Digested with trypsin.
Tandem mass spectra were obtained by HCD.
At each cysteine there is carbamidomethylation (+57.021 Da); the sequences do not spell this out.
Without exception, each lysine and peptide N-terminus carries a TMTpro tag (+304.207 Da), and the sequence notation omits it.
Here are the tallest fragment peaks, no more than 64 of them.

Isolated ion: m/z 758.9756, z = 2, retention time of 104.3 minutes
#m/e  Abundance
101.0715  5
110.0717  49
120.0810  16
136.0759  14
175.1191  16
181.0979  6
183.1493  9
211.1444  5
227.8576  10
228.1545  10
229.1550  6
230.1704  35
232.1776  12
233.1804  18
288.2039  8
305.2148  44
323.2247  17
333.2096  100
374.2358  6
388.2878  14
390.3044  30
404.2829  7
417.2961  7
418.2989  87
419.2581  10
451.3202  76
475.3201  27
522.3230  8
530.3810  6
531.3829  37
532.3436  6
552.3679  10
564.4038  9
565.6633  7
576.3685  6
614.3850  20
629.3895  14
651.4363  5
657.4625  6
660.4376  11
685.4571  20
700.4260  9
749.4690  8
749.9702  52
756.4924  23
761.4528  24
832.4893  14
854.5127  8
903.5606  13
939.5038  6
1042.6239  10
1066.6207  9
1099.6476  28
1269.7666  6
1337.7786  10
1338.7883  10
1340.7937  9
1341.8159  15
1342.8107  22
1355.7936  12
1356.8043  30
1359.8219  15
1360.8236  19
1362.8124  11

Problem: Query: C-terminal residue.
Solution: K, that is, lysine.

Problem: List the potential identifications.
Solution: LGPLAFYK - 99%

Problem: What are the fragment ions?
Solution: [(451.3202, "y1"), (614.3850, "y2"), (761.4528, "y3"), (832.4893, "y4"), (1042.6239, "y6"), (1099.6476, "y7"), (418.2989, "b1"), (475.3201, "b2"), (685.4571, "b4"), (756.4924, "b5"), (903.5606, "b6"), (1066.6207, "b7"), (390.3044, "a1"), (657.4625, "a4"), (749.9702, "p-H2O(2+)"), (120.0810, "imm F"), (136.0759, "imm Y"), (305.2148, "cleaved tag")]

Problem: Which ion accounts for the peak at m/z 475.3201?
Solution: Peak at m/z 475.3201, assigned b2: the first 2 residues (LG), charge 1+.

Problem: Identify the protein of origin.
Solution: Mitochondrial dicarboxylate carrier (SLC25A10, Q9UBX3, Homo sapiens), residues 247 to 254.